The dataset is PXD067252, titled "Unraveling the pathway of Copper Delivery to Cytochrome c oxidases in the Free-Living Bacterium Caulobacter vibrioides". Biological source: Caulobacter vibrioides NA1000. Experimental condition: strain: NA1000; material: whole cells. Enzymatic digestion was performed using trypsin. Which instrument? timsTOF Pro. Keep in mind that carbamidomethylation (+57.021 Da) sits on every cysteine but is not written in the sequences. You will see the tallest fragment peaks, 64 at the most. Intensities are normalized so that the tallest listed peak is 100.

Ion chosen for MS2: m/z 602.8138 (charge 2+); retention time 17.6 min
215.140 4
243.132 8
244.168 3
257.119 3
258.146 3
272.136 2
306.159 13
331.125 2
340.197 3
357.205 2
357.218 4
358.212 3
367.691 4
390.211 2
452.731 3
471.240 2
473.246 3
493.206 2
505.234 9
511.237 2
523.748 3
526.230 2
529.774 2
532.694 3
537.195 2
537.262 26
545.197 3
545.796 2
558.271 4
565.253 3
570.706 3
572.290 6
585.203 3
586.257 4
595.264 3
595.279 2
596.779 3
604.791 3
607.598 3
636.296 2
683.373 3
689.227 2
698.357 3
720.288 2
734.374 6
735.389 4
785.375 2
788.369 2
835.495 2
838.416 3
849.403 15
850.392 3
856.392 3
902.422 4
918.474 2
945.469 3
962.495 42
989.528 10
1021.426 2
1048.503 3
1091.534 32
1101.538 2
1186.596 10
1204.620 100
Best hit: IELDKTDTNR [secure, 99%]
Modifications: none
Monoisotopic mass: 1203.6095 Da
Precursor error: +2.9 ppm
Matched intensity: 38%
Backbone bonds with an ion: 6 of 9
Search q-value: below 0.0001
Protein match: ABC membrane transporter, periplasmic component (CCNA_02405, A0A0H3C9P7)
Organism: Caulobacter vibrioides
Annotated peaks: a2 = 215.140 | b2 = 243.132 | y2-NH3 = 272.136 | int. DTN = 331.125 | y6²⁺ = 367.691 | y3 = 390.211 | b4 = 471.240 | y4 = 505.234 | y9-H2O²⁺ = 537.262 | b6-NH3 = 683.373 | y6 = 734.374 | y7 = 849.403 | y8-NH3 = 945.469 | y8 = 962.495 | y9 = 1091.534